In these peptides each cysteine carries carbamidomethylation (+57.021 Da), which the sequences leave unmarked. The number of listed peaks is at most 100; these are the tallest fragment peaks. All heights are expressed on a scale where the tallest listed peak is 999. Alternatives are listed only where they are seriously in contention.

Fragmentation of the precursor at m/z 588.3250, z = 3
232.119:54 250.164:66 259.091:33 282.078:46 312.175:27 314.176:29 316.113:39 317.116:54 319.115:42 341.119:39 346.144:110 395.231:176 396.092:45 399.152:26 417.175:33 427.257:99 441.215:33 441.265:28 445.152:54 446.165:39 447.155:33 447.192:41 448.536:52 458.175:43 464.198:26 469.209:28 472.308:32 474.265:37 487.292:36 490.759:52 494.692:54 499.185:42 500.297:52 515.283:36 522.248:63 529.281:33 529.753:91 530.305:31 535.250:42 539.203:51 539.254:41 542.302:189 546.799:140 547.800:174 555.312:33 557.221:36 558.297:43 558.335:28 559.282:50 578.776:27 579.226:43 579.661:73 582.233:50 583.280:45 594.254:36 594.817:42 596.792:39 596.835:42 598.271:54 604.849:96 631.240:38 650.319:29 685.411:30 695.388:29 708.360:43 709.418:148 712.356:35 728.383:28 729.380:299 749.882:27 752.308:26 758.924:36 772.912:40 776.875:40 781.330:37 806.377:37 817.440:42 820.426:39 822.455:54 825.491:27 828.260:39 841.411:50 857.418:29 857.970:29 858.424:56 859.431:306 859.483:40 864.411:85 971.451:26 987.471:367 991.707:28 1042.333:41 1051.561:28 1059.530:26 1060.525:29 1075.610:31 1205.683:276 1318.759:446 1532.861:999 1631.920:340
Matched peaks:
312.175	y2
346.144	b3
427.257	int. VDVL
441.215	y3
530.305	a5
546.799	y9(2+)
558.297	b5
594.817	y10-NH3(2+)
709.418	y12(2+)
712.356	y5
1205.683	y10
1318.759	y11
1532.861	y13
1631.920	y14
Plausible peptides:
  MVDVLLLVPARDEHR	very high
Elemental formula: C77H131N23O22S
Share of listed intensity explained: 37%
Backbone bonds with an ion: 9 of 14
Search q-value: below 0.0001
Organism: Caulobacter vibrioides
Order not shown by the fragments: L7-A10, R11-D12, H14-R15
Apparently also in the isolation window: DAEEWFFTK (2+), giving b3 316.113, y3 395.231, y4 542.302, b5 631.240, y6 857.418

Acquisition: The origin of the sample is Caulobacter vibrioides NA1000. Sample conditions: strain: NA1000; medium: PYE. Proteolytic enzyme: trypsin. These spectra were measured on timsTOF Pro.